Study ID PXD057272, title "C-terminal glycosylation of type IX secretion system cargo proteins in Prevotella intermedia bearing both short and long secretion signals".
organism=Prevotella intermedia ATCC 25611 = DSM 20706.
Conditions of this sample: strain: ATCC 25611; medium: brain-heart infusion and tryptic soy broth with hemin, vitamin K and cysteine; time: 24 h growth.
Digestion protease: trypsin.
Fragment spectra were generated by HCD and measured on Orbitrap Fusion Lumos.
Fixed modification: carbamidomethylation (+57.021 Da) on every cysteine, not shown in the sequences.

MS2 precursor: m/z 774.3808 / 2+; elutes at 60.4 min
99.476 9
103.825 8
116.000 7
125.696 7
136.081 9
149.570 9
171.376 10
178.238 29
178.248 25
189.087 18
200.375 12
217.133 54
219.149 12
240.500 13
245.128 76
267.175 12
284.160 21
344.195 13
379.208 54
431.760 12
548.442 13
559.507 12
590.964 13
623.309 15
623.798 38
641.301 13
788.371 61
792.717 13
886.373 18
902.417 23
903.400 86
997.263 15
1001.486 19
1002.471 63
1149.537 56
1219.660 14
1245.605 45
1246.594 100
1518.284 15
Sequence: TSIPFVN[+0.9840]FFDGFR (prob. 0.99)
Elemental formula: C75H102N16O20; Monoisotopic mass: 1546.7456 Da; Precursor error: +0.9 ppm; Bonds covered: 8 of 12; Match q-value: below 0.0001; Neutral mass: 1546.747 Da
Identified fragments: 189.09 (b2), 217.13 (internal-PF-CO), 245.13 (internal-PF), 284.16 (b3-H2O), 344.20 (internal-PFV), 379.21 (y3), 623.80 (y10++), 641.30 (y5), 788.37 (y6), 886.37 (y7-NH3), 903.40 (y7), 1002.47 (y8), 1149.54 (y9), 1246.59 (y10)